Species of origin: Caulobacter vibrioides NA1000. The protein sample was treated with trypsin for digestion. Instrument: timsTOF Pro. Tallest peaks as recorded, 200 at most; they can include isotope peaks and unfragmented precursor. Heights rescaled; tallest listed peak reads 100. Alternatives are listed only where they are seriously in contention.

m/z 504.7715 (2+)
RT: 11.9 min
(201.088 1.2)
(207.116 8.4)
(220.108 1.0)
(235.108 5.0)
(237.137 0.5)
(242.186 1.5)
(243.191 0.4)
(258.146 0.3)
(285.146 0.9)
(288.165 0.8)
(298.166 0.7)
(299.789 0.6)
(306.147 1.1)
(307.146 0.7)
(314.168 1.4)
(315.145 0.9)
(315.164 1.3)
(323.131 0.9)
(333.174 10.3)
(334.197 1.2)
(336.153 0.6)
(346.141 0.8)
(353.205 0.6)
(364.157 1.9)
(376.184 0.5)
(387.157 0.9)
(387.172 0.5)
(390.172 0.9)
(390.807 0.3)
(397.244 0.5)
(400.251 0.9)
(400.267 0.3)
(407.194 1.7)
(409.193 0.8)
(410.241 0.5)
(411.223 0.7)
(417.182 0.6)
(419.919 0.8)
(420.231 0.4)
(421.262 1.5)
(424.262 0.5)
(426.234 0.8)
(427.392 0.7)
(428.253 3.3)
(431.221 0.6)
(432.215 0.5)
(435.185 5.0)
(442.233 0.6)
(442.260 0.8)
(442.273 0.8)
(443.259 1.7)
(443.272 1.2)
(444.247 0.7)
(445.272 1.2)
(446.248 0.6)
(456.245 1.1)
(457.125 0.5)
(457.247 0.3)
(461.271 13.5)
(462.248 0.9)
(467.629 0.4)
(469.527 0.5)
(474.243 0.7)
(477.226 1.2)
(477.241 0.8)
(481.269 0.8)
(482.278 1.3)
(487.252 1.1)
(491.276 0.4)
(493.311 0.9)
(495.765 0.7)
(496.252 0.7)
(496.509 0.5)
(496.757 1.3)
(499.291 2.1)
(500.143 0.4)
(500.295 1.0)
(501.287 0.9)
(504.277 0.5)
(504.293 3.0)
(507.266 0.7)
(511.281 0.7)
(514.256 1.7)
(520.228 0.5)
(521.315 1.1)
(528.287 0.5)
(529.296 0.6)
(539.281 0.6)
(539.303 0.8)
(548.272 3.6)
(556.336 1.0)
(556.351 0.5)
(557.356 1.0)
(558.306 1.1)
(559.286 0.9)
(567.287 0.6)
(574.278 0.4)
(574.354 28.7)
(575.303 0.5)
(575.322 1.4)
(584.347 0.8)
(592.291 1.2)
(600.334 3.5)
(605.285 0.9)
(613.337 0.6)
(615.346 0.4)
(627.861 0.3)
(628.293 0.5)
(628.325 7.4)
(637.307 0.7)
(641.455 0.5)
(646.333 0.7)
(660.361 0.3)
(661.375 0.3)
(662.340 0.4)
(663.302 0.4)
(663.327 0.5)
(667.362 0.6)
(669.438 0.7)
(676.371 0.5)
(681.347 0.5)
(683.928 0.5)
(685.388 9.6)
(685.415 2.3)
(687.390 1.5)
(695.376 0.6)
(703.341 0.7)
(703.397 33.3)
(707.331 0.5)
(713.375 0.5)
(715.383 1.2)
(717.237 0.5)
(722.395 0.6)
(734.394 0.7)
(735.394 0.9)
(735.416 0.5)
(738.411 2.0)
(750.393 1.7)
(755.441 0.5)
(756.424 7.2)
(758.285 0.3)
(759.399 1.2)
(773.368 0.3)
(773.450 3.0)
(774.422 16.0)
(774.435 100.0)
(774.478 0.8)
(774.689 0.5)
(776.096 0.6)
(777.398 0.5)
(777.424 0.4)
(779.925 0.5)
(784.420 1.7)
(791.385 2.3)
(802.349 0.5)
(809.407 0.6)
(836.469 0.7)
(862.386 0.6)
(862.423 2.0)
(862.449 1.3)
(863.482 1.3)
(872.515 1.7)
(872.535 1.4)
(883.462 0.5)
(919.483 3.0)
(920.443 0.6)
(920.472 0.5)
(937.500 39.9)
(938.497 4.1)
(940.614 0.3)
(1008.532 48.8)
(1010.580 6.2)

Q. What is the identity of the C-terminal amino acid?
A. Lysine [K].

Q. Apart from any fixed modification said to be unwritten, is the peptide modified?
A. No.

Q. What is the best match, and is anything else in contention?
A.
- AYAELKGEK (very strong)

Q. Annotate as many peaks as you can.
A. 333.174 y3, 461.271 y4, 574.354 y5, 703.397 y6, 774.435 y7, 937.500 y8, 235.108 b2, 306.147 b3, 435.185 b4, 548.272 b5, 676.371 b6, 862.423 b8, 258.146 y2-H2O, 315.164 y3-H2O, 443.259 y4-H2O, 444.247 y4-NH3, 556.351 y5-H2O, 685.388 y6-H2O, 756.424 y7-H2O, 919.483 y8-H2O, 920.472 y8-NH3, 417.182 b4-H2O, 715.383 b7-H2O, 207.116 a2, 407.194 a4, 495.765 p-H2O²⁺, 496.252 p-NH3²⁺, 1008.532 p, 201.088 int. AE, 242.186 int. LK, 314.168 int. AEL, 428.253 int. ELKG, 243.191 int. LK 13C, 938.497 y8 13C

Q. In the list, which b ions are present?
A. b2, b3, b4, b5, b6 and b8.

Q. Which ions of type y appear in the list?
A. y3, y4, y5, y6, y7 and y8.

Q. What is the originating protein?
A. DNA topoisomerase 4 subunit B (parE, O54479), residues 357 to 365.